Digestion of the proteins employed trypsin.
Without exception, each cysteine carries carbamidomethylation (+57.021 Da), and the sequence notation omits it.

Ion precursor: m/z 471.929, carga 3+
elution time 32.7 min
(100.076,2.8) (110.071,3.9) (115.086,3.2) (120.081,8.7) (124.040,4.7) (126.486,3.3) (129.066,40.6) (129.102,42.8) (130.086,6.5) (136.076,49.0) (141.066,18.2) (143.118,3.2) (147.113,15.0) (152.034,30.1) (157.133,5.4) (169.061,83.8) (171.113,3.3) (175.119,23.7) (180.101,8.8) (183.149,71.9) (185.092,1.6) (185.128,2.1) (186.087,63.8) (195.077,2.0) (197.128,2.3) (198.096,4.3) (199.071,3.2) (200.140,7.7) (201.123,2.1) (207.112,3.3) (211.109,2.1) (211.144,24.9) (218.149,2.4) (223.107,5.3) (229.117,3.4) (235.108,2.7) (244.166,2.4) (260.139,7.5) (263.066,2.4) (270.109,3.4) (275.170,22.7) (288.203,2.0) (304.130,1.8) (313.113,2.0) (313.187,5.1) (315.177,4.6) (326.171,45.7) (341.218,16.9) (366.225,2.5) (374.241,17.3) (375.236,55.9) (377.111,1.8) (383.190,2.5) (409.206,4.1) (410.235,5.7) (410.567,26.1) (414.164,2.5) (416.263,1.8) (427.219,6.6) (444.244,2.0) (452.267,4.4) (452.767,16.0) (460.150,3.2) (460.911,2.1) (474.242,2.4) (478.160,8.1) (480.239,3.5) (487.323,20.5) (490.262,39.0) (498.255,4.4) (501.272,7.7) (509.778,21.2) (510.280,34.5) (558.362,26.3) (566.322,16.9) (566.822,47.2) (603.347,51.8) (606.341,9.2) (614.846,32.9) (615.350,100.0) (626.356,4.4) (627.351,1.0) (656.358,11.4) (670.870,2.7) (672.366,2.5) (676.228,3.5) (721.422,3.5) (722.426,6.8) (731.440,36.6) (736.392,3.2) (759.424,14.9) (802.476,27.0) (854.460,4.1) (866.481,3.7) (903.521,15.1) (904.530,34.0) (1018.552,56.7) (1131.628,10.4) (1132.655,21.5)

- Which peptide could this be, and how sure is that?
  #1 GQPLDTAKIDSIR (0.99)

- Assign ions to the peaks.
  169.061 is b2-NH3, 186.087 is b2, 1018.552 is y9, 375.236 is y3, 603.347 is y5, 326.171 is int. PLD, 490.262 is y4, 731.440 is y6, 614.846 is y11++, 802.476 is y7, 175.119 is y1, 509.778 is y9++, 566.322 is y10++, 903.521 is y8, 1131.628 is y10, 606.341 is y11-NH3++, 501.272 is y9-NH3++, 427.219 is int. PLDT, 410.235 is y11+++, 498.255 is int. PLDTA, 452.267 is y8++, 366.225 is y6++, 444.244 is int. KIDS, 288.203 is y2